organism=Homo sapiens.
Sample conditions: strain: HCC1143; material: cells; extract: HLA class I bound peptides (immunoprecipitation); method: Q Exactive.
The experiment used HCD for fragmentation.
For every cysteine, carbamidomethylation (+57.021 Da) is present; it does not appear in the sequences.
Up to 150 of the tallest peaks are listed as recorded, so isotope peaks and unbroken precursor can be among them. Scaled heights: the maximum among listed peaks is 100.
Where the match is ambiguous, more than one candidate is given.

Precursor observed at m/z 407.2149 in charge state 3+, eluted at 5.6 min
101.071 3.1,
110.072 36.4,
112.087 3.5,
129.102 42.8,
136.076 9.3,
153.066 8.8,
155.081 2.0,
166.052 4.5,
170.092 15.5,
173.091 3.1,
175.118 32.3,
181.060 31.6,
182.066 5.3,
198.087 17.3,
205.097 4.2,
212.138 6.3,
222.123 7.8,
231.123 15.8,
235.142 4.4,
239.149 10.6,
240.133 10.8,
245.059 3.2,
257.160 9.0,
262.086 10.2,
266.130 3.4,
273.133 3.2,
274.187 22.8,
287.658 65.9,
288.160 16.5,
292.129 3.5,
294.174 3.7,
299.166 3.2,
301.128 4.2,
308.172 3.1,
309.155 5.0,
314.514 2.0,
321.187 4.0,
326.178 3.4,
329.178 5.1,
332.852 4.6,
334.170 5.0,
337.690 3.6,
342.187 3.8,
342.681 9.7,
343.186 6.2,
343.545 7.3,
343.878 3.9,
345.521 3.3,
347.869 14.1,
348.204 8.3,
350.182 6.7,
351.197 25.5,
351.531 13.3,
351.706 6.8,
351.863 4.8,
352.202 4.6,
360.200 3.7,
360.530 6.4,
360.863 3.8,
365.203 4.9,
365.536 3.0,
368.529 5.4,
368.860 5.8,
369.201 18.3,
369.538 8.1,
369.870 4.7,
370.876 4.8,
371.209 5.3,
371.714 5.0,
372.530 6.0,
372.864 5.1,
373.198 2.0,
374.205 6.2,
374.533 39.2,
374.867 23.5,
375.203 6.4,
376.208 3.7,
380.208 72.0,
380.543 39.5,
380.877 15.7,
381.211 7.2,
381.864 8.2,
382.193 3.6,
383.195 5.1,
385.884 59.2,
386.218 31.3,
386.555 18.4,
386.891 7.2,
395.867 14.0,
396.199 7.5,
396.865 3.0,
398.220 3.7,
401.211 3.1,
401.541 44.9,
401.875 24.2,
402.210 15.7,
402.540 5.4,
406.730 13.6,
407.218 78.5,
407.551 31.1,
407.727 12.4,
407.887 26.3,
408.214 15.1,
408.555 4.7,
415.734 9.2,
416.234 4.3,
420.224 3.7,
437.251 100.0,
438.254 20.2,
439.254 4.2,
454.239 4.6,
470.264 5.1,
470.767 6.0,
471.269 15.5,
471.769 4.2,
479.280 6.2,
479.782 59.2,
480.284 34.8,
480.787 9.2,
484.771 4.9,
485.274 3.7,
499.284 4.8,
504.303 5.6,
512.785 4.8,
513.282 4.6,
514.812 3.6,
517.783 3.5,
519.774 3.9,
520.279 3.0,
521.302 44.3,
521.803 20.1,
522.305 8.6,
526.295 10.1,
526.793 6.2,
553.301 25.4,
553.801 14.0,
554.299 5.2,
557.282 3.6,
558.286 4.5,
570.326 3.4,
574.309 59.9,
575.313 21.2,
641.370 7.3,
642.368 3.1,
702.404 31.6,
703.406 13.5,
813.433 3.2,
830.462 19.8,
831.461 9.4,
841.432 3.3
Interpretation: NM(+15.99)KQKHYVR (high)
Formula: C52H86N18O14S | Explained intensity: 60% | Backbone bonds with an ion: 8 of 8 | From protein: ATP-dependent DNA helicase Q4 (RECQL4, O94761) | Location: 357-365 | Species: Homo sapiens | Observed mass: 1218.623 Da | Residues the ladder does not order: none
Labelled peaks: 175.118 = y(1) | 274.187 = y(2) | 437.251 = y(3) | 574.309 = y(4) | 287.658 = y(4)(2+) | 702.404 = y(5) | 351.706 = y(5)(2+) | 830.462 = y(6) | 415.734 = y(6)(2+) | 479.782 = y(7)(2+) | 553.301 = y(8)(2+) | 369.201 = y(8)(3+) | 262.086 = b(2) | 257.160 = y(2)-17 | 420.224 = y(3)-17 | 557.282 = y(4)-17 | 813.433 = y(6)-17 | 471.269 = y(7)-17(2+) | 521.302 = y(8)-64(2+) | 198.087 = b(2)-64 | 245.059 = b(2)-17 | 454.239 = b(4)-64 | 383.195 = b(6)-18(2+) | 385.884 = precursor-64(3+) | 401.211 = precursor-18(3+) | 401.541 = precursor-17(3+) | 407.218 = precursor(3+) | 273.133 = internal-HY-28 | 301.128 = internal-HY | 101.071 = imm. Q | 110.072 = imm. H | 112.087 = imm. R-17 | 136.076 = imm. Y | 288.160 = y(4)(2+) isotope | 369.538 = y(8)(3+) isotope | 369.870 = y(8)(3+) 2nd isotope | 386.218 = precursor-64(3+) isotope | 386.555 = precursor-64(3+) 2nd isotope | 386.891 = precursor-64(3+) 3rd isotope | 401.875 = precursor-17(3+) isotope | 402.210 = precursor-17(3+) 2nd isotope | 402.540 = precursor-17(3+) 3rd isotope | 407.551 = precursor(3+) isotope | 407.887 = precursor(3+) 2nd isotope | 416.234 = y(6)(2+) isotope | 438.254 = y(3) isotope | 439.254 = y(3) 2nd isotope | 471.769 = y(7)-17(2+) isotope | 480.284 = y(7)(2+) isotope | 480.787 = y(7)(2+) 2nd isotope | 521.803 = y(8)-64(2+) isotope | 522.305 = y(8)-64(2+) 2nd isotope | 553.801 = y(8)(2+) isotope | 554.299 = y(8)(2+) 2nd isotope | 575.313 = y(4) isotope | 703.406 = y(5) isotope | 831.461 = y(6) isotope